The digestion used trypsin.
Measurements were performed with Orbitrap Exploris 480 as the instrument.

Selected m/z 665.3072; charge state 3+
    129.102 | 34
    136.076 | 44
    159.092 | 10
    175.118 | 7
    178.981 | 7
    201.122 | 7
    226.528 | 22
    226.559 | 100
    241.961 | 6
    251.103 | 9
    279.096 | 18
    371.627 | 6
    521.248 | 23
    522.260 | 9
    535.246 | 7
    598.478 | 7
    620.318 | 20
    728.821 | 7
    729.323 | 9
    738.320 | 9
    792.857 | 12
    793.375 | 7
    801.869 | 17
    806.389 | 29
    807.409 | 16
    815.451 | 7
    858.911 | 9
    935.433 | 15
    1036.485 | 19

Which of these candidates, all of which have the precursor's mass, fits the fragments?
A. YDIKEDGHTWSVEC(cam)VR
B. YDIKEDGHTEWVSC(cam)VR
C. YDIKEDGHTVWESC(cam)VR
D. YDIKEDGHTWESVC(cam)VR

Choice B (YDIKEDGHTEWVSC(cam)VR). For the b and y ions, the match counts are 5 for A, 8 for B, 6 for C and 6 for D.

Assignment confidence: 99%
Annotated peaks:
* 136.076 = immonium Y
* 159.092 = immonium W
* 175.118 = y1
* 251.103 = a2
* 279.096 = b2
* 521.248 = y4
* 620.318 = y5
* 728.821 = b12-NH3(2+)
* 729.323 = b12-NH3(2+) isotope
* 792.857 = y13-H2O(2+)
* 801.869 = y13(2+)
* 806.389 = y6
* 935.433 = y7
* 1036.485 = y8